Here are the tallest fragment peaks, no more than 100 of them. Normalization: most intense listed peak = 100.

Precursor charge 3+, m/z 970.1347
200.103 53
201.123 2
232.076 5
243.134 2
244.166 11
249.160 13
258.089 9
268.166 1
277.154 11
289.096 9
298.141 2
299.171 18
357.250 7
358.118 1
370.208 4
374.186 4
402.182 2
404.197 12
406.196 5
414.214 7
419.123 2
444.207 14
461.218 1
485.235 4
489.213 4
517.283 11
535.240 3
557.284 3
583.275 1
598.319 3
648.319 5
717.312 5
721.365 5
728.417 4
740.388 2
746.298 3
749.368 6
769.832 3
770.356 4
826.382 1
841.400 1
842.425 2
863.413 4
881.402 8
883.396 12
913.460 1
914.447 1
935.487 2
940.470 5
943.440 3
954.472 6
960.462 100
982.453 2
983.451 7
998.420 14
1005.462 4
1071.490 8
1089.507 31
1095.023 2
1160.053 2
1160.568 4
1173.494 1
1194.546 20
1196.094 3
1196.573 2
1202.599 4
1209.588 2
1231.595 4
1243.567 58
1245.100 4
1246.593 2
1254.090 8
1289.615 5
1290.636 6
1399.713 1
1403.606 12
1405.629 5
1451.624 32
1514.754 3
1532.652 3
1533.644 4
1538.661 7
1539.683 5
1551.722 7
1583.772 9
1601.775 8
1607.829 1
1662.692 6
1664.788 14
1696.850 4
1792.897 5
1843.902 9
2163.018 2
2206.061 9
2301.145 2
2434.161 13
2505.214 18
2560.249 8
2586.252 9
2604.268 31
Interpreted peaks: nothing assigned
Matches: no confident match

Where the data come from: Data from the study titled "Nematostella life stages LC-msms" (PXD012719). Species sampled: Nematostella vectensis. Digestion enzyme: trypsin. Mass spectrometer used: Q Exactive. Multiply charged fragments may be listed at their singly charged m/z, since the data were charge-deconvoluted.